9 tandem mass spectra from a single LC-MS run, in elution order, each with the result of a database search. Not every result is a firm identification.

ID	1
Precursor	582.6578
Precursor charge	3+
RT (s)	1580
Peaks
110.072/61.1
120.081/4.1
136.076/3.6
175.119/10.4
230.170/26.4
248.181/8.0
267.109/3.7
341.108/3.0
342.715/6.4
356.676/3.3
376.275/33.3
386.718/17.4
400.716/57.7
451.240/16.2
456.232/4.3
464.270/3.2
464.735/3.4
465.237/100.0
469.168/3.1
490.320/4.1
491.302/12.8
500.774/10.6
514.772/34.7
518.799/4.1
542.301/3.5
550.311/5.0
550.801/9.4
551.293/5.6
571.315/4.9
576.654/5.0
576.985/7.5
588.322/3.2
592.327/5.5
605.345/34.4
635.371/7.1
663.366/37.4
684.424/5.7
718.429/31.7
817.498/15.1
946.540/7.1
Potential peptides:
1) [TMT6plex]-FTGGAHEVLNDK[TMT6plex] | 99%
PTMs: a TMT 6/10/11-plex tag on the N-terminus and a TMT 6/10/11-plex tag on K12 | Protein match: Large ribosomal subunit protein uL10 (rplJ, A0ABX6NLF8) | Species: Oceanidesulfovibrio marinus
Interpreted peaks: 110.072 is immonium H, 120.081 is immonium F, 230.170 is tag ion, 267.109 is int HE, 376.275 is y1, 400.716 is b6 2+, 456.232 is b7-H2O 2+, 465.237 is b7 2+, 491.302 is y2, 514.772 is b8 2+, 542.301 is y7 2+, 571.315 is b9 2+, 576.654 is precursor-H2O 3+, 576.985 is precursor-NH3 3+, 588.322 is y3-NH3, 592.327 is b4, 605.345 is y3, 635.371 is a5, 663.366 is b5, 718.429 is y4, 817.498 is y5, 946.540 is y6

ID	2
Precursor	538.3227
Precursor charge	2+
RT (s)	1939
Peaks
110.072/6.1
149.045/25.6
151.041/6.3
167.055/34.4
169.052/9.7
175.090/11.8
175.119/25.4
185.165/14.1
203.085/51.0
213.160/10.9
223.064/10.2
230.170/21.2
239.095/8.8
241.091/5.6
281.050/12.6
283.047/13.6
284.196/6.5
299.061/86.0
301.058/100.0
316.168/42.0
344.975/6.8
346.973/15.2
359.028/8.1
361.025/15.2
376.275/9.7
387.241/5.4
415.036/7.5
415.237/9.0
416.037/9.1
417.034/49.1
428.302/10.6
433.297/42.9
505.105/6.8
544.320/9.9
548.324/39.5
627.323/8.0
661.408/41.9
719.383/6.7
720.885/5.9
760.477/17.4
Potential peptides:
1) MAIVLDGK[TMT6plex] | 99%
PTMs: a TMT 6/10/11-plex tag on K8 | Protein match: Protein translocase subunit SecD (secD, A0A6P1ZJF9) | Species: Oceanidesulfovibrio marinus
Interpreted peaks: 175.090 is a2, 203.085 is b2, 230.170 is tag ion, 284.196 is int AIV, 316.168 is b3, 376.275 is y1, 387.241 is a4, 415.237 is b4, 433.297 is y2, 548.324 is y3, 661.408 is y4, 760.477 is y5

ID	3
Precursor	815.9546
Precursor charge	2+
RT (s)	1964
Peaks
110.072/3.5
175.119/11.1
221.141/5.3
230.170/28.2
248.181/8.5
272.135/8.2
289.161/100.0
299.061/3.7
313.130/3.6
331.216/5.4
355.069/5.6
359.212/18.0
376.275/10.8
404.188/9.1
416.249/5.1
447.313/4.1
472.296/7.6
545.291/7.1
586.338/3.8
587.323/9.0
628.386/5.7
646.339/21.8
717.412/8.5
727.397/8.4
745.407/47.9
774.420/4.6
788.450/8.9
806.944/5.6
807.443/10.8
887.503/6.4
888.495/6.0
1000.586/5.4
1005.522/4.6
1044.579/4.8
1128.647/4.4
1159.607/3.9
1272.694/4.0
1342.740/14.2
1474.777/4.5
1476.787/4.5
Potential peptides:
1) [TMT6plex]-EINSTIIQVN[Deamidated]NR | 99%
PTMs: a TMT 6/10/11-plex tag on the N-terminus and deamidation on N10
Interpreted peaks: 175.119 is y1, 230.170 is tag ion, 272.135 is y2-NH3, 289.161 is y2, 331.216 is a1, 359.212 is b1, 404.188 is y3, 472.296 is b2, 586.338 is b3, 774.420 is b5, 806.944 is precursor-H2O 2+, 807.443 is precursor-NH3 2+, 887.503 is b6, 1000.586 is b7, 1128.647 is b8, 1159.607 is y10, 1272.694 is y11, 1342.740 is b10

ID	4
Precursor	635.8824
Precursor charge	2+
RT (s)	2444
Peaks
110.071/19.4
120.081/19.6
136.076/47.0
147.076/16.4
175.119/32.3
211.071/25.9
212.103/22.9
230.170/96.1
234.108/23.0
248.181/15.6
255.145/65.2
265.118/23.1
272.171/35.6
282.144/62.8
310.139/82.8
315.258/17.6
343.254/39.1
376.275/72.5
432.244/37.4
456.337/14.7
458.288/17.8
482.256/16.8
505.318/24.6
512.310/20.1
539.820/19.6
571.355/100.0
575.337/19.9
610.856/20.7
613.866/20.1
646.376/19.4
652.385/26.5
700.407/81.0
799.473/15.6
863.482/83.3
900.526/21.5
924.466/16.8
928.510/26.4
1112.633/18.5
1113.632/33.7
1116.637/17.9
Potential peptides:
1) [TMT6plex]-LLEDVTVPR | 99%
PTMs: a TMT 6/10/11-plex tag on the N-terminus | Protein match: Uncharacterized protein (DQK91_12080, A0A6P1ZIC1) | Species: Oceanidesulfovibrio marinus
Interpreted peaks: 175.119 is y1, 230.170 is tag ion, 255.145 is y2-NH3, 272.171 is y2, 315.258 is a1, 343.254 is b1, 456.337 is b2, 571.355 is y5, 700.407 is b4, 799.473 is b5, 900.526 is b6, 928.510 is y8

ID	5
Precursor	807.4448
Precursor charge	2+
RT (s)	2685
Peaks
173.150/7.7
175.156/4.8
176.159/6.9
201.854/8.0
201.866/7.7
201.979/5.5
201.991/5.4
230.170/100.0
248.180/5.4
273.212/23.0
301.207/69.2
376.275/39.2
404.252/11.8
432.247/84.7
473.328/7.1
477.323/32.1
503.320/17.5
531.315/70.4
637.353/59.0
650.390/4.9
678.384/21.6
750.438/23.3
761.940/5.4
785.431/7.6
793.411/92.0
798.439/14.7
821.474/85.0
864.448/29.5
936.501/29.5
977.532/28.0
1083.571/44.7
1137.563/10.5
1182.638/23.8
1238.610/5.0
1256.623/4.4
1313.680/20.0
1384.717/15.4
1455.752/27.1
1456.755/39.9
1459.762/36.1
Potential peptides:
1) [TMT6plex]-AMVFDAIC[Carbamidomethyl]TK[TMT6plex] | 99%
PTMs: a TMT 6/10/11-plex tag on the N-terminus, carbamidomethylation on C8 and a TMT 6/10/11-plex tag on K10 | Protein match: Glycerophosphoryl diester phosphodiesterase (DQK91_15225, A0A6P1ZHH1) | Species: Oceanidesulfovibrio marinus
Interpreted peaks: 230.170 is tag ion, 273.212 is a1, 301.207 is b1, 376.275 is y1, 404.252 is a2, 432.247 is b2, 477.323 is y2, 503.320 is a3, 531.315 is b3, 637.353 is y3, 650.390 is a4, 678.384 is b4, 750.438 is y4, 793.411 is b5, 798.439 is precursor-H2O 2+, 821.474 is y5, 864.448 is b6, 936.501 is y6, 977.532 is b7, 1083.571 is y7, 1137.563 is b8, 1182.638 is y8, 1238.610 is b9, 1313.680 is y9

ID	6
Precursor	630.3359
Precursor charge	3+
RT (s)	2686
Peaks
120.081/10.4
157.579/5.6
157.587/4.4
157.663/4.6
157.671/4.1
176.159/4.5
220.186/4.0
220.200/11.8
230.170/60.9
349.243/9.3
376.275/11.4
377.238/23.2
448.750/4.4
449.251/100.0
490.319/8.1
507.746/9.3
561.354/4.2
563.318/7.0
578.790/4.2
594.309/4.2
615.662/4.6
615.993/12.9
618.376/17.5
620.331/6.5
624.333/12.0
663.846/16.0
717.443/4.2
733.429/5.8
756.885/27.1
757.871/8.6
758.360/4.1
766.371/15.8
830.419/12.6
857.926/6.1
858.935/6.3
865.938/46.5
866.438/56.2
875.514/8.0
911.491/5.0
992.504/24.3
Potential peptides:
1) [TMT6plex]-FWGLGSDGTVGANK[TMT6plex] and a sodium ion in place of a proton (+21.982 Da), position not fixed by the fragments | 90%
Protein match: Pyruvate:ferredoxin oxidoreductase (nifJ, A0ABX6NC80) | Species: Oceanidesulfovibrio marinus
Interpreted peaks: 120.081 is immonium F, 230.170 is tag ion, 349.243 is a1, 376.275 is y1, 377.238 is b1, 490.319 is y2, 561.354 is y3, 563.318 is b2, 578.790 is y10 2+, 618.376 is y4, 620.331 is b3, 624.333 is precursor-H2O 3+, 663.846 is y12 2+, 717.443 is y5, 733.429 is b4, 756.885 is y13 2+, 875.514 is y7

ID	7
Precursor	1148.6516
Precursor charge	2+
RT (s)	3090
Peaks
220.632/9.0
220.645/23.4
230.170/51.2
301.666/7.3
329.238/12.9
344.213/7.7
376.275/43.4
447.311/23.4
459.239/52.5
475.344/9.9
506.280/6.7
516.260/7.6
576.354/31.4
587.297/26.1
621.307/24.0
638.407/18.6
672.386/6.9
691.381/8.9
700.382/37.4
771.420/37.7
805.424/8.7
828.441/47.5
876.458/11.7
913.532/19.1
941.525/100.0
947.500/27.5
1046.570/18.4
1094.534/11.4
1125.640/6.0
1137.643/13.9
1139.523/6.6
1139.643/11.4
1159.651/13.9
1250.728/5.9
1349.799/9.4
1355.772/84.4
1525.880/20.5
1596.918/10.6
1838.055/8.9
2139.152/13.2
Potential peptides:
1) [TMT6plex]-NN[Deamidated]GALAGLPVLVAANDEAK[TMT6plex] | 99%
PTMs: a TMT 6/10/11-plex tag on the N-terminus, deamidation on N2 and a TMT 6/10/11-plex tag on K19
Interpreted peaks: 230.170 is tag ion, 344.213 is b1, 376.275 is y1, 447.311 is y2, 459.239 is b2, 516.260 is b3, 576.354 is y3, 587.297 is b4, 672.386 is a5, 691.381 is y4, 700.382 is b5, 771.420 is b6, 805.424 is y5, 828.441 is b7, 876.458 is y6, 913.532 is a8, 941.525 is b8, 947.500 is y7, 1046.570 is y8, 1137.643 is b10, 1139.643 is precursor-H2O 2+, 1159.651 is y9, 1250.728 is b11, 1349.799 is b12, 1355.772 is y11, 1525.880 is y13, 1596.918 is y14, 1838.055 is y17

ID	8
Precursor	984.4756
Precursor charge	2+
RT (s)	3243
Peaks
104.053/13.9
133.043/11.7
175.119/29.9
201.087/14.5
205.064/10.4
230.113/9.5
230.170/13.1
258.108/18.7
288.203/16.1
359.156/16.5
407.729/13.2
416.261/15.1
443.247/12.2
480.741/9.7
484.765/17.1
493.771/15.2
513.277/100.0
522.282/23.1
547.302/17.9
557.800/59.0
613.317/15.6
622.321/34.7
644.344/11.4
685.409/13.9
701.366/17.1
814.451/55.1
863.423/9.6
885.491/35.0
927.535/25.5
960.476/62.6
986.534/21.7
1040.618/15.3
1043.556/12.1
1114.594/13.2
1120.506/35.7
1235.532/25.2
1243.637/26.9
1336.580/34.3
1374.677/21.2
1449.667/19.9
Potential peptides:
1) [TMT6plex]-DDALGILIC[Carbamidomethyl]GTGQGM[Oxidation]AM | 75%
2) something unlisted | 25%
Interpreted peaks: 104.053 is immonium M, 133.043 is immonium C(cam), 230.170 is tag ion, 644.344 is b4, 701.366 is b5, 814.451 is b6, 927.535 is b7, 1040.618 is b8

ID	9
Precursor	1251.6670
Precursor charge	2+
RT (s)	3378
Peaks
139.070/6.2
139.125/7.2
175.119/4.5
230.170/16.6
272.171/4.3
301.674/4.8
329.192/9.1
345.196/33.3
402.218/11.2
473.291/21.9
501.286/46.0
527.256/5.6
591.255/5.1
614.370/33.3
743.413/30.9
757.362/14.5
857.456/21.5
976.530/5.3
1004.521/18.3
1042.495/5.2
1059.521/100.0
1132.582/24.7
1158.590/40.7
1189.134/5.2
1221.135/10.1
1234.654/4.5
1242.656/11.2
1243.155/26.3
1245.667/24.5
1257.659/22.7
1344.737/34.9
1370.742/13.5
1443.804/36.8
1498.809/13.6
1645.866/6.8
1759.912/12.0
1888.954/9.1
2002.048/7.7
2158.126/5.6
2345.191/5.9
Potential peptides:
1) [TMT6plex]-DGVIENFQLVVPSTW[Dioxidation]NLGPR | 85%
2) something unlisted | 15%
PTMs: a TMT 6/10/11-plex tag on the N-terminus and dioxidation on W15 | Protein match: Periplasmic [NiFe] hydrogenase large subunit (DQK91_07035, A0A6P1ZIP9) | Species: Oceanidesulfovibrio marinus
Interpreted peaks: 175.119 is y1, 230.170 is tag ion, 272.171 is y2, 329.192 is y3, 345.196 is b1, 402.218 is b2, 473.291 is a3, 501.286 is b3, 614.370 is b4, 743.413 is b5, 757.362 is y6-NH3, 857.456 is b6, 976.530 is a7, 1004.521 is b7, 1042.495 is y9-NH3, 1059.521 is y9, 1132.582 is b8, 1158.590 is y10, 1242.656 is precursor-H2O 2+, 1243.155 is precursor-NH3 2+, 1245.667 is b9, 1257.659 is y11, 1344.737 is b10, 1370.742 is y12, 1443.804 is b11, 1498.809 is y13, 1645.866 is y14, 1759.912 is y15, 1888.954 is y16, 2002.048 is y17, 2158.126 is y19

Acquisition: Organism: Oceanidesulfovibrio marinus. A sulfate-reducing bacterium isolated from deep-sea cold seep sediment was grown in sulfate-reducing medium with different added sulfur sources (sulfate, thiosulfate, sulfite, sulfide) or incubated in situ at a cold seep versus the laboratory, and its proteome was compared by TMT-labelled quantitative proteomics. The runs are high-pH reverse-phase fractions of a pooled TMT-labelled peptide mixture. Sample details: run type: fraction series; strain: CS1; material: cells. The digest was prepared with trypsin. MS/MS on Q Exactive Plus, fragmentation by HCD.